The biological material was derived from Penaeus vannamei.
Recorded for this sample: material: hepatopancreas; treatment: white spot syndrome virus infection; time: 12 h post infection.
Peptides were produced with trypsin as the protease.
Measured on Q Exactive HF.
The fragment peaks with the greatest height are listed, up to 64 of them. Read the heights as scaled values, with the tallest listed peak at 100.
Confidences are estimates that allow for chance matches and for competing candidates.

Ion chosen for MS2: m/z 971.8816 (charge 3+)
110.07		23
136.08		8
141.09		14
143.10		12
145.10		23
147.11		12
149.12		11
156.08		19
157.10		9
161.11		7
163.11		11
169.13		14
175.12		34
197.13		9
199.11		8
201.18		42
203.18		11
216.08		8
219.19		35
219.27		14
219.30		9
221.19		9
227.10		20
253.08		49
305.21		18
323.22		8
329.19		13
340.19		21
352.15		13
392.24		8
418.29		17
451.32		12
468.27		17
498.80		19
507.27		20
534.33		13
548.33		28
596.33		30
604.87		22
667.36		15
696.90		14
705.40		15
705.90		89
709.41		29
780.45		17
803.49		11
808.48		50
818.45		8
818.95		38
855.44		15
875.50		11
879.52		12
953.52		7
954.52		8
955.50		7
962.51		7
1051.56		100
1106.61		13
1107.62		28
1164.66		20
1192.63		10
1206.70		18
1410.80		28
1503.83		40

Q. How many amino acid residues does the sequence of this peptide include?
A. The peptide has 21 residues.

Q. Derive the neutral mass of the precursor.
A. M = (m/z − 1.00728) × 3 = 2912.623 Da.

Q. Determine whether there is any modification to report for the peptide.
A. Yes, it is modified: an iTRAQ 8-plex tag on the N-terminus and an iTRAQ 8-plex tag on K3.

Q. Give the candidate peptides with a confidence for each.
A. (+304.21)-SDK(+304.21)GVISDPELLPVTSMTFLR
Reliability: 0.99

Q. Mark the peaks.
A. {"175.12": "y1", "340.19": "PEL internal", "392.24": "b1", "498.80": "b4^2+", "507.27": "b2", "548.33": "b5^2+", "604.87": "b6^2+", "667.36": "y5", "696.90": "b8-H2O^2+", "705.90": "b8^2+", "818.95": "b10^2+", "855.44": "y7", "875.50": "b11^2+", "954.52": "y8", "1051.56": "y9", "1164.66": "y10", "1410.80": "b8", "1503.83": "y13"}

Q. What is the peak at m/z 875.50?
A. m/z 875.50, ion b11^2+, the first 11 residues (SDKGVISDPEL), charge 2+.

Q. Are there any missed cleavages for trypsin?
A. Number missed: 1, directly after K3.

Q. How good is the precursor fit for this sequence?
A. The theoretical value, m/z 971.8787, yields a relative error of +3.0 ppm.

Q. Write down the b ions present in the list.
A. b1, b2, b4, b5, b6, b8, b10 and b11.